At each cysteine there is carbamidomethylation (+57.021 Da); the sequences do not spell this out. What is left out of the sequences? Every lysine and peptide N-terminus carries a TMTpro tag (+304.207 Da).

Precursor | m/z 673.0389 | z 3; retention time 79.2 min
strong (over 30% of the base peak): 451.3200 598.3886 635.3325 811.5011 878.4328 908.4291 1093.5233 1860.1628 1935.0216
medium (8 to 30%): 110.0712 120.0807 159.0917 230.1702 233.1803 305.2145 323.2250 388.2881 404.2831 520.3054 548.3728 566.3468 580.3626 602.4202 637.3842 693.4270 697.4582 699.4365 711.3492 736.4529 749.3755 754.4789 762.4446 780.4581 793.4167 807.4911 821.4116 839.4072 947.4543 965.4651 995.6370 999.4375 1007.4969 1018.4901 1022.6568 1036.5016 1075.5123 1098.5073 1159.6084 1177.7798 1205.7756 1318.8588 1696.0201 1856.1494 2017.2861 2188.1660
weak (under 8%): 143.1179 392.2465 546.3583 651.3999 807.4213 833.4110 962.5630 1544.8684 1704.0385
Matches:
1. SQDWGSAGLGGVFK (prob. 99%)
PTMs: only the fixed ones
Formula: C79[13C]14H143N19[15N]4O26
Calculated mass: 2016.0926 Da
Precursor mass error: +1.1 ppm
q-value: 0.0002
Protein: 3'-5' RNA helicase YTHDC2 (Ythdc2, A0A8I5ZKH1)
Residues: 1361-1374
Protein's organism: Rattus norvegicus
Measured neutral mass: 2016.095 Da
Stretches of unproven order: none
Fragment ions: 451.3200 [y1], 598.3886 [y2], 697.4582 [y3], 754.4789 [y4], 811.5011 [y5], 392.2465 [b1], 520.3054 [b2], 635.3325 [b3], 821.4116 [b4], 878.4328 [b5], 965.4651 [b6], 1036.5016 [b7], 1093.5233 [b8], 947.4543 [b6-H2O], 1018.4901 [b7-H2O], 1075.5123 [b8-H2O], 793.4167 [a4], 120.0807 [F immonium], 159.0917 [W immonium], 305.2145 [cleaved tag]
Likely co-fragmented peptide: ALGFSISMEQAEK/3 at m/z 673.71, with 546.3583 [b3], 580.3626 [y2], 651.3999 [y3], 693.4270 [b4], 780.4581 [b5]

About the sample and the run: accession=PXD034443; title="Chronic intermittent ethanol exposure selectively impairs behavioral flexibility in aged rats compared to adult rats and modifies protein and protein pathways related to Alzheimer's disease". The sample material stems from Rattus norvegicus. Proteins were subjected to digestion with trypsin. Tandem mass spectra were obtained on Q Exactive HF.